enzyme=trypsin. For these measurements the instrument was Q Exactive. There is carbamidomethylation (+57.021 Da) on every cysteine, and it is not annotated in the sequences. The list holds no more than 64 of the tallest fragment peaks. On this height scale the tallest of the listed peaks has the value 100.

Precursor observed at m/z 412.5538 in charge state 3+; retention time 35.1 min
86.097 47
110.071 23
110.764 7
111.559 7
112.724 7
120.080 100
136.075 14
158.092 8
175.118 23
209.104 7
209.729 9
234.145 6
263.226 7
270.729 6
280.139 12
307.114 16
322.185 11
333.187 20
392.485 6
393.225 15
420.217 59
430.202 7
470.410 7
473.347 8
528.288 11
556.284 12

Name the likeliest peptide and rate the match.
IAHAYLFSGTR
ID confidence: 99%

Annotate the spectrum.
86.097 = immonium L/I, 110.071 = immonium H, 120.080 = immonium F, 136.075 = immonium Y, 158.092 = y1-NH3, 175.118 = y1, 209.104 = internal-AH, 280.139 = internal-AHA, 322.185 = b3, 333.187 = y3, 393.225 = b4, 420.217 = y4, 528.288 = a5, 556.284 = b5

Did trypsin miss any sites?
It has none.

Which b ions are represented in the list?
b3, b4 and b5.

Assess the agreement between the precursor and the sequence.
The calculated m/z is 412.5559, so the error is -5.1 ppm.

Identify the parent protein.
DNA polymerase III subunit gamma/tau (dnaX, A0A0K2G706), residues 37 to 47.